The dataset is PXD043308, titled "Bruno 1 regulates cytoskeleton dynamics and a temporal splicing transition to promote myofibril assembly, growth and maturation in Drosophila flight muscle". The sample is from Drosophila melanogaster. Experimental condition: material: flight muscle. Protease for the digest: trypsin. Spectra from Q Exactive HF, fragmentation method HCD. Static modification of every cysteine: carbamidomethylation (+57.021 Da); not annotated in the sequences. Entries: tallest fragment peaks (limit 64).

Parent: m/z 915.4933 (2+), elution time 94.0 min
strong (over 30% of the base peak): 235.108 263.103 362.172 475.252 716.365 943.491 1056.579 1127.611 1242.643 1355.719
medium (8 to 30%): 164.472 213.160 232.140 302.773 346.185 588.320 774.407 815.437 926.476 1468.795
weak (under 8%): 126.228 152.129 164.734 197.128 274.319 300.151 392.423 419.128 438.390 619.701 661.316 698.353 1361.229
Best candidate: DFVLLDAIQVQLENGR [99%]
Modified residues: none; Formula: C81H132N22O26; Monoisotopic mass: 1828.9683 Da; Precursor error: +2.0 ppm; Explained intensity: 88%; Cleavages seen: 12 of 15; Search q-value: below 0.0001; Source protein: Fat-body protein 1 (Fbp1, Q04691); Protein positions: 879-894; Organism: Drosophila melanogaster; Measured neutral mass: 1828.972 Da
Annotated peaks: 213.160 [int(VL)]; 232.140 [y2]; 235.108 [a2]; 263.103 [b2]; 346.185 [y3]; 362.172 [b3]; 475.252 [b4]; 588.320 [y5]; 698.353 [y6-H2O]; 716.365 [y6]; 774.407 [b7]; 815.437 [y7]; 926.476 [y8-NH3]; 943.491 [y8]; 1056.579 [y9]; 1127.611 [y10]; 1242.643 [y11]; 1355.719 [y12]; 1468.795 [y13]